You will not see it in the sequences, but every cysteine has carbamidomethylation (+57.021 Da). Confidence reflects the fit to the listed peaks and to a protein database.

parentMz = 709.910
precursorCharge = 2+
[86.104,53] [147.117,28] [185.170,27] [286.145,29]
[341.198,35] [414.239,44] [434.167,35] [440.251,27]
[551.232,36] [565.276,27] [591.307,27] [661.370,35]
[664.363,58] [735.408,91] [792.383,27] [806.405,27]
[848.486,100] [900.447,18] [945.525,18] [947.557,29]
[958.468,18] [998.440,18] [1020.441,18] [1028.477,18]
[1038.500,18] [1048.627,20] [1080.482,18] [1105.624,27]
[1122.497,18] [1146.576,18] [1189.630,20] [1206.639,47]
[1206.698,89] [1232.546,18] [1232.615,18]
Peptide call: LVTGTVLAVFGSVR
Certainty: 0.90
Modifications: none | Calculated monoisotopic mass: 1417.8293 Da | Source protein: DNA polymerase delta subunit 2 (POLD2, P49005) | Position in protein: 153-166 | Taxon: Homo sapiens | Neutral mass: 1417.805 Da | Stretches of unproven order: L1-T3, G4-T5, V9-R14
Ion assignments: y6 at 664.363, y7 at 735.408, y8 at 848.486, y9 at 947.557, y11 at 1105.624, y12-17 at 1189.630

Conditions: In terms of species, the sample is from Homo sapiens. Sample details: strain: induced pluripotent stem cell line 606A1, passage 46; material: cell lysate. Protein cleavage by trypsin. MS/MS acquired on TripleTOF 5600.